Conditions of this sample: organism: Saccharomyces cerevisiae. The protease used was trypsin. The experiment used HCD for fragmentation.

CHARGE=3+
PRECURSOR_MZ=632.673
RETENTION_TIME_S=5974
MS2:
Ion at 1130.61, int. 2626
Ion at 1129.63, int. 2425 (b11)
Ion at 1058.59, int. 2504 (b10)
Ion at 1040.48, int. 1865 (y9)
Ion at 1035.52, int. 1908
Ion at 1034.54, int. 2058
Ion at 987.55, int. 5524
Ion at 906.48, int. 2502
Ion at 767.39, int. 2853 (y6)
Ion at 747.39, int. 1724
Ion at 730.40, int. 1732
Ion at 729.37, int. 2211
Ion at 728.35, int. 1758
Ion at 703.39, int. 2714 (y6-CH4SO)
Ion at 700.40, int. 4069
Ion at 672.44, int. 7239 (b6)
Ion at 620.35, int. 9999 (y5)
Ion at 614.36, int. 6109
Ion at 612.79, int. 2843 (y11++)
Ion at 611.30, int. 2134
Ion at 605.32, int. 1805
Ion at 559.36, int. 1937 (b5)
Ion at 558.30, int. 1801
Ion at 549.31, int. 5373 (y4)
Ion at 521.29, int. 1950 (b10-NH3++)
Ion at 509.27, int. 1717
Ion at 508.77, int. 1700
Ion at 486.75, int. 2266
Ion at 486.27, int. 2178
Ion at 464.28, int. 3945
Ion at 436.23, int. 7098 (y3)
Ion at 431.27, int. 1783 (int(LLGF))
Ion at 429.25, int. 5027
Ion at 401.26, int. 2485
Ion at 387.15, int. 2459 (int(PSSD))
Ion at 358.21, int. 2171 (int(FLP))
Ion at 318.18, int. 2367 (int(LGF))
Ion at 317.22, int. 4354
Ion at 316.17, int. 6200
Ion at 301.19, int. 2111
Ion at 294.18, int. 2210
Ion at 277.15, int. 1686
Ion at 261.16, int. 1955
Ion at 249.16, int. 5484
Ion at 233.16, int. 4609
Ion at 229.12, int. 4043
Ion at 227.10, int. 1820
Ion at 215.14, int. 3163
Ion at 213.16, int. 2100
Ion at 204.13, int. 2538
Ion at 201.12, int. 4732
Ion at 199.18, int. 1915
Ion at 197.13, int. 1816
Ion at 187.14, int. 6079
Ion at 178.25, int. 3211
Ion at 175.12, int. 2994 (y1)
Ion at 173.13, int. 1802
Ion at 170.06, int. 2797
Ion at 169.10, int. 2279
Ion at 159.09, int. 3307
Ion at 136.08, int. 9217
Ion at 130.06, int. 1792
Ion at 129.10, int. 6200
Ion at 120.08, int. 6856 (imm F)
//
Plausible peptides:
- KLLGFLPSSDAM(ox)AIFNR	0.99
PTMs: oxidation on M12 | Molecular formula: C86H138N22O24S | Bond coverage: 9 of 16 | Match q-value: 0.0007 | Observed mass: 1894.997 Da | Residues the ladder does not order: K1-F5, P7-S8, S9-D10, F15-N16